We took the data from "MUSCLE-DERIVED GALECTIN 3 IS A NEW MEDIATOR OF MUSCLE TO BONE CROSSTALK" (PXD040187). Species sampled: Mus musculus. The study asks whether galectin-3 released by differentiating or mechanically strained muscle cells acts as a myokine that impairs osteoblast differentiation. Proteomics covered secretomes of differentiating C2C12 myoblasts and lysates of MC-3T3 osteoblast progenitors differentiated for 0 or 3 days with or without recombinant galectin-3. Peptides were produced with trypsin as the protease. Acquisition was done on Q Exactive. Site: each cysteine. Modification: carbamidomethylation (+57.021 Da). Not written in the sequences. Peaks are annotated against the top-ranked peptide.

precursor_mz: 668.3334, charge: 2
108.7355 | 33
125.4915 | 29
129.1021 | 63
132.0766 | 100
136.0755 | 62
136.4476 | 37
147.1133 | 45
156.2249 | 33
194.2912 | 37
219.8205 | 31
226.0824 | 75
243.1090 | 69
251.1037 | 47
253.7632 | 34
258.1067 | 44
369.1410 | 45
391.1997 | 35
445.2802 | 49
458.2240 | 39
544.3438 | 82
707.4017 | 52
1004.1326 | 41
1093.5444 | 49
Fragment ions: y1+ (147.1133); y4+ (445.2802); y5+ (544.3438); y6+ (707.4017); y9+ (1093.5444); b2+ (243.1090); y1-H2O+ (129.1021); b2-NH3+ (226.0824); int. QE (258.1067); int. YVQ (391.1997); imm(Y) (136.0755)
Candidate sequences: {"NQEQEYVQAVK": "99%"}
Modified residues: none; Molecular formula: C57H90N16O21; Mass error: +4.2 ppm; Backbone bonds with an ion: 5 of 10; From protein: Annexin A1 (Anxa1, P10107); Residues: 16-26; Organism: Mus musculus; Stretches of unproven order: N1-Q2, E3-E5, Q8-V10